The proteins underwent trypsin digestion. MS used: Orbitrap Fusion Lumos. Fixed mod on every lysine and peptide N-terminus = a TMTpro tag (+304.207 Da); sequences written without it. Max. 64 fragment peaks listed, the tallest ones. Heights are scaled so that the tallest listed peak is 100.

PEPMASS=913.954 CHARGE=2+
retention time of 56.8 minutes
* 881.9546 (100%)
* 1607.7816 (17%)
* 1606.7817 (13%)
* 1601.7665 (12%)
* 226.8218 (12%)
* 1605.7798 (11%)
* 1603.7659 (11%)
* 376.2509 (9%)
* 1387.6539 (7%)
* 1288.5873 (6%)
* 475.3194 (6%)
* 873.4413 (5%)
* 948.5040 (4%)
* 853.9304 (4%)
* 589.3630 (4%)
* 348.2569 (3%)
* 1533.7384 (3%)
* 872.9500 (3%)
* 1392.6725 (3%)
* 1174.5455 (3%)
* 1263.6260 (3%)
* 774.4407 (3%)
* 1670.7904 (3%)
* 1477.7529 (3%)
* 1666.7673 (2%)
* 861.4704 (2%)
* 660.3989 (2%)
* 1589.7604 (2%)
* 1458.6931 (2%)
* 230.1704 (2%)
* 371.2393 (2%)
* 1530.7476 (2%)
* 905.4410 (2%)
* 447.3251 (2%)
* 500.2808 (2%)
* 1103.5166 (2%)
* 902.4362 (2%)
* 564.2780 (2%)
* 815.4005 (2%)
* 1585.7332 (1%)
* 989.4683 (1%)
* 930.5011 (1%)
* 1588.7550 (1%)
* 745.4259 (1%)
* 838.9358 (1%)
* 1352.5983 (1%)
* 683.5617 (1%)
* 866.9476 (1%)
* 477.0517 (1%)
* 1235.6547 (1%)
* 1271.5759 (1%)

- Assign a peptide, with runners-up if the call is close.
  AVNANSSWEEIM[Oxidation]R - 0.99

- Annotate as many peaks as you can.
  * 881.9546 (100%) [parent-CH4SO^2+]
* 1607.7816 (17%) [?]
* 1606.7817 (13%) [?]
* 1601.7665 (12%) [?]
* 226.8218 (12%) [?]
* 1605.7798 (11%) [?]
* 1603.7659 (11%) [?]
* 376.2509 (9%) [b1]
* 1387.6539 (7%) [y12-CH4SO]
* 1288.5873 (6%) [y11-CH4SO]
* 475.3194 (6%) [b2]
* 873.4413 (5%) [?]
* 948.5040 (4%) [b7]
* 853.9304 (4%) [?]
* 589.3630 (4%) [b3]
* 348.2569 (3%) [a1]
* 1533.7384 (3%) [?]
* 872.9500 (3%) [?]
* 1392.6725 (3%) [b10]
* 1174.5455 (3%) [y10-CH4SO]
* 1263.6260 (3%) [b9]
* 774.4407 (3%) [b5]
* 1670.7904 (3%) [?]
* 1477.7529 (3%) [?]
* 1666.7673 (2%) [?]
* 861.4704 (2%) [b6]
* 660.3989 (2%) [b4]
* 1589.7604 (2%) [?]
* 1458.6931 (2%) [?]
* 230.1704 (2%) [?]
* 371.2393 (2%) [y3-CH4SO]
* 1530.7476 (2%) [?]
* 905.4410 (2%) [parent-NH3^2+]
* 447.3251 (2%) [a2]
* 500.2808 (2%) [y4-CH4SO]
* 1103.5166 (2%) [y9-CH4SO]
* 902.4362 (2%) [y7-CH4SO]
* 564.2780 (2%) [y4]
* 815.4005 (2%) [y6-CH4SO]
* 1585.7332 (1%) [?]
* 989.4683 (1%) [y8-CH4SO]
* 930.5011 (1%) [b7-H2O]
* 1588.7550 (1%) [?]
* 745.4259 (1%) [?]
* 838.9358 (1%) [?]
* 1352.5983 (1%) [y11]
* 683.5617 (1%) [?]
* 866.9476 (1%) [?]
* 477.0517 (1%) [?]
* 1235.6547 (1%) [?]
* 1271.5759 (1%) [?]